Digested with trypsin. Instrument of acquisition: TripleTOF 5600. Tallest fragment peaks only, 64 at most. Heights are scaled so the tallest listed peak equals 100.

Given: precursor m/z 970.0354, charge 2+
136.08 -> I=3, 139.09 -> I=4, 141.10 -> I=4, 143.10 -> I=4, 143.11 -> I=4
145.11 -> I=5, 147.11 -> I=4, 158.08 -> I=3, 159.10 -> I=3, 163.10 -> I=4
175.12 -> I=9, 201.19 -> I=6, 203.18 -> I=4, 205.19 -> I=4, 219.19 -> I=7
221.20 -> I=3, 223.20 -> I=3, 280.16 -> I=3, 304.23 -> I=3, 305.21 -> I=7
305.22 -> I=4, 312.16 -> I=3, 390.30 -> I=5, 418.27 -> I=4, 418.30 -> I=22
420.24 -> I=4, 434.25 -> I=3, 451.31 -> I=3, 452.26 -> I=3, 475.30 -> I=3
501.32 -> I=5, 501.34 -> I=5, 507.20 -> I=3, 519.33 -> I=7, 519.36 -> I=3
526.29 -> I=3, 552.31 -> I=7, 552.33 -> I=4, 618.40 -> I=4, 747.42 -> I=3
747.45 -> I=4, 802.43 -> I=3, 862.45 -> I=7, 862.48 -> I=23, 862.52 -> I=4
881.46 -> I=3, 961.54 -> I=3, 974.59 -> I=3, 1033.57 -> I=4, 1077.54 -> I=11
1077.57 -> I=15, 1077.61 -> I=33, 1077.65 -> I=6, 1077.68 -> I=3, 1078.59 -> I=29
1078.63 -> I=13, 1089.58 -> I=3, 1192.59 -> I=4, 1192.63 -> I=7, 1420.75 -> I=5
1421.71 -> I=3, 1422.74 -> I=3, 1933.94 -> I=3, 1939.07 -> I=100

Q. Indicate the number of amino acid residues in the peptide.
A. 14 residues long.

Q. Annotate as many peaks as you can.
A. 175.12: y1 +R | 552.31: y4 +YIT | 881.46: y7 +TVE | 1077.61: y9 +PV | 1192.63: y10 +D | 1420.75: y12 +VE | 418.30: b1 +[iTRAQ8plex]-L | 618.40: b3 +TV | 747.45: b4 +E | 862.48: b5 +D | 501.34: b2-H2O | 390.30: a1 | 961.54: parent-NH3++ | 1939.07: parent | 312.16: int(DPV) | 526.29: int(PVTVE) | 136.08: immonium Y

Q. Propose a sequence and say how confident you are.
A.
1) [iTRAQ8plex]-LTVEDPVTVEYITR (0.99)

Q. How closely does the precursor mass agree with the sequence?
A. The computed m/z is 970.0381; the error is therefore -2.8 ppm.

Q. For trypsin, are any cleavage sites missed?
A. There are none.

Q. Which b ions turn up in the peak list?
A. b1, b3, b4 and b5.